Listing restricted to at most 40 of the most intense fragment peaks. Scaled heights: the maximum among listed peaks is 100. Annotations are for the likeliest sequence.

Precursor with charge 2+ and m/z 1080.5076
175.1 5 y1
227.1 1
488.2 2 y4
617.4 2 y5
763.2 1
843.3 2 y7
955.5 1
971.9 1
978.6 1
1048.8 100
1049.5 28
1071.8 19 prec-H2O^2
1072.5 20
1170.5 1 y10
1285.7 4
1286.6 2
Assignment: QMLQEM[Oxidation]GREPTPEELAER
Probability: 0.45
Other contenders: QM[Oxidation]LQEMGREPTPEELAER, probability 0.40
Localization is not certain.
Measured neutral mass: 2159.001 Da

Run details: Proteins were cut into peptides with trypsin. The spectra come from Orbitrap Fusion, and fragmentation was by HCD. The fragment scans are low resolution (about ±0.5 m/z).